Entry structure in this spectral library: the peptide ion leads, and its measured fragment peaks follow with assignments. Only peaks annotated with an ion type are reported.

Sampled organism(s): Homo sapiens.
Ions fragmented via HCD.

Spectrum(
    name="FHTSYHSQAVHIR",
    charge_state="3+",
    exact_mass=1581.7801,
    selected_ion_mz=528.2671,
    ms2=[(110.071, 96, "imm(H)"), (120.080, 17, "imm(F)"), (136.076, 13, "imm(Y)"), (175.118, 35, "y1+"), (257.137, 17, "a2+"), (285.134, 100, "b2+"), (386.180, 11, "b3+"), (425.262, 14, "y3+"), (465.255, 14, "y8-H2O++"), (474.258, 41, "y8++"), (479.243, 19, "y12+++"), (479.576, 19, "y12+++ isotope"), (522.265, 19, "precursor-H2O+++"), (524.326, 15, "y4+"), (555.789, 10, "y9++"), (595.366, 43, "y5+"), (599.313, 14, "y10++"), (599.812, 17, "y10++ isotope"), (640.833, 15, "y11-H2O++"), (649.833, 43, "y11++"), (650.334, 50, "y11++ isotope"), (723.425, 34, "y6+"), (810.462, 79, "y7+"), (929.493, 19, "y8-H2O+")]
)
Confidence in the match: near certain

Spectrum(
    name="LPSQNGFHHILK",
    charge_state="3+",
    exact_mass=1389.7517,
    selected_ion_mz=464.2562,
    ms2=[(110.071, 74, "imm(H)"), (120.081, 44, "imm(F)"), (129.102, 100, "y1-H2O+"), (130.086, 88, "y1-NH3+"), (147.112, 100, "y1+"), (157.096, 37, "internal-PS-CO"), (183.149, 34, "a2+"), (185.092, 24, "internal-PS"), (211.144, 18, "b2+"), (216.097, 41, "internal-SQ"), (223.155, 19, "internal-HI-CO"), (242.185, 21, "y2-H2O+"), (251.150, 44, "internal-HI"), (260.196, 63, "y2+"), (275.124, 10, "internal-HH"), (295.138, 12, "internal-PSQ-H2O"), (298.176, 6, "b3+"), (313.148, 10, "internal-PSQ"), (324.199, 7, "y5++"), (373.282, 18, "y3+"), (388.210, 7, "internal-HHI"), (426.563, 44, "y11+++"), (474.756, 5, "y8-NH3++"), (483.266, 8, "y8++"), (500.741, 8, "b9-H2O++"), (501.239, 20, "b9-NH3++"), (509.745, 41, "b9++"), (510.339, 55, "y4+"), (538.786, 39, "y9-NH3++"), (566.286, 21, "b10++"), (581.807, 19, "y10-H2O++"), (590.814, 64, "y10++"), (630.330, 9, "y11-H2O++"), (639.335, 34, "y11++"), (647.396, 34, "y5+"), (794.468, 7, "y6+"), (851.490, 25, "y7+"), (965.524, 38, "y8+"), (1018.489, 7, "b9+")]
)
Confidence in the match: near certain